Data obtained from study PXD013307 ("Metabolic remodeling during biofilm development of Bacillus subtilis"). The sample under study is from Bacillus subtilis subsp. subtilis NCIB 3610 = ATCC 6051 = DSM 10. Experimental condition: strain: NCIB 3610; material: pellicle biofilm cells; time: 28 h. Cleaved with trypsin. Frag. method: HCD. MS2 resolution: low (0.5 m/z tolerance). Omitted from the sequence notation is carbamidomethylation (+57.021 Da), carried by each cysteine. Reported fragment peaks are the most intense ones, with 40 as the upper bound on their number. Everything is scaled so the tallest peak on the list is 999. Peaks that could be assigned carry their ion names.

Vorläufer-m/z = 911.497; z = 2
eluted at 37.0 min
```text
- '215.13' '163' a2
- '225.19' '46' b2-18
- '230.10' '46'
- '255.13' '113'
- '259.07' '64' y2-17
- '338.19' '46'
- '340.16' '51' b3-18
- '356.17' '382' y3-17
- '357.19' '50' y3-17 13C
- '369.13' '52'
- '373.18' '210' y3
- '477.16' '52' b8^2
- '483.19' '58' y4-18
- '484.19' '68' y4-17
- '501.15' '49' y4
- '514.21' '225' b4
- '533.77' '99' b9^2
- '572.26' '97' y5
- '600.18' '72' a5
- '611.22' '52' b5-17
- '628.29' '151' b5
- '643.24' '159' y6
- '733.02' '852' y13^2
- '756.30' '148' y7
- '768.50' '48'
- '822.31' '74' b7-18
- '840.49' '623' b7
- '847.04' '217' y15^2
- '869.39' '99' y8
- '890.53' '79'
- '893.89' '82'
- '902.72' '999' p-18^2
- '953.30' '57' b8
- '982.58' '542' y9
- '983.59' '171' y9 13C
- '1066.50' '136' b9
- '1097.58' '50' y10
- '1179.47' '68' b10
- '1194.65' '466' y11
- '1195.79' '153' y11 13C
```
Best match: EIDRNPDLLIAAQPTR
Probability: 99%
Molecular formula: C78H132N24O26 | Explained intensity: 93% | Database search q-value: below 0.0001 | Organism: Bacillus subtilis | Measured neutral mass: 1820.979 Da | Order not fixed by the main ion series: I2-D3, P14-R16